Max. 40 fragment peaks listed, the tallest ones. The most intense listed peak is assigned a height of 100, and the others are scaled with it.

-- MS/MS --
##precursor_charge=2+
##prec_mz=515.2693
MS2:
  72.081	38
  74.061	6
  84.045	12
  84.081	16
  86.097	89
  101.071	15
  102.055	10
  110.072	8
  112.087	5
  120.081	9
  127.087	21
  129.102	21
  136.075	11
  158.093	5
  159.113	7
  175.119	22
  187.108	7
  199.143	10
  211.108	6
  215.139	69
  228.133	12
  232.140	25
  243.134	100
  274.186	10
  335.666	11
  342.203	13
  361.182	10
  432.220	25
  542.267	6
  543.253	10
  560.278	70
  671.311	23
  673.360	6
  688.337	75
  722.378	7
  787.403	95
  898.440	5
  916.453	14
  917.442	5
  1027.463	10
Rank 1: LEVQQAEGR
Confidence: high, 99%
Elemental formula: C42H72N14O16; Theoretical neutral mass: 1028.5251 Da; Error: -1.0 ppm; Share of listed intensity explained: 82%; Cleavages seen: 8 of 8; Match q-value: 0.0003; Measured neutral mass: 1028.524 Da; Residues the ladder does not order: none
Identified fragments: 72.081 (V immonium) | 84.045 (E-H2O immonium) | 86.097 (L/I immonium) | 101.071 (Q immonium) | 102.055 (E immonium) | 112.087 (R-NH3 immonium) | 158.093 (y1-NH3) | 175.119 (y1) | 215.139 (a2) | 228.133 (int. VQ) | 232.140 (y2) | 243.134 (b2) | 335.666 (y6-H2O(2+)) | 342.203 (b3) | 361.182 (y3) | 432.220 (y4) | 542.267 (y5-H2O) | 543.253 (y5-NH3) | 560.278 (y5) | 671.311 (y6-NH3) | 688.337 (y6) | 787.403 (y7) | 898.440 (y8-H2O) | 916.453 (y8)

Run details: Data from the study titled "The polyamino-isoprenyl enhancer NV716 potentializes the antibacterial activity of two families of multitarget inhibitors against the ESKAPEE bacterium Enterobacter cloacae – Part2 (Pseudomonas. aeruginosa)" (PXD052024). The sample is from Pseudomonas aeruginosa BWHPSA046. Sample details: strain: PAO1; material: total cell lysate; extract: streptavidin enrichment of desthiobiotin-clicked proteins. Proteins were proteolysed with trypsin. Note that the instrument was Q Exactive Plus. Peaks come from MaxQuant's processed lists, in which most multiply charged fragments are given as 1+.